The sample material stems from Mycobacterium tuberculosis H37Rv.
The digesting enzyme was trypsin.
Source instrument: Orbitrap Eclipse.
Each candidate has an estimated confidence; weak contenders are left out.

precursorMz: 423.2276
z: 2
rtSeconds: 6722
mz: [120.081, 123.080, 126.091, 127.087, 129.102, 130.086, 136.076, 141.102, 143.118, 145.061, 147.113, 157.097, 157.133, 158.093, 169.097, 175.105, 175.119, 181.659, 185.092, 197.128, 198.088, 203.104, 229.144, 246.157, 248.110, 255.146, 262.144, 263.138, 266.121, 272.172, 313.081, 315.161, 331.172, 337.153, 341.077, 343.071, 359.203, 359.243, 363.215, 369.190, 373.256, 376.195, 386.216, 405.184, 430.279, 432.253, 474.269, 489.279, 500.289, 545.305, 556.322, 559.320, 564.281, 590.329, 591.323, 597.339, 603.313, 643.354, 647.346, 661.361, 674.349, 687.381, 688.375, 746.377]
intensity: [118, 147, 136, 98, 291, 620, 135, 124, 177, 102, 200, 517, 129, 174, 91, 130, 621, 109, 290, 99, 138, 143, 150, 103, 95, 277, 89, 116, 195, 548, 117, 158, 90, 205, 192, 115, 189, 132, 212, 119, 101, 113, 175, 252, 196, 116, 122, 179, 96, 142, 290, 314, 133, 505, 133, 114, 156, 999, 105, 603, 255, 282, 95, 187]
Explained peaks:
y1: 175.119
y5: 559.320
y7: 687.381
y4: 430.279
y1-NH3: 158.093
b3-H2O: 198.088
y3: 359.243
y2: 246.157
Matches: {"ASGAEAIAR": 0.90}
Mods: none
Monoisotopic mass: 844.4403 Da
Matched intensity: 15%
Bond coverage: 6 of 8
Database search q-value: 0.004
Protein match: 3-oxoacyl-[acyl-carrier-protein] synthase 2 (kasB, P9WQD7)
Protein's organism: Mycobacterium tuberculosis
Precursor neutral mass: 844.441 Da
Order not shown by the fragments: A1-S2, G3-A4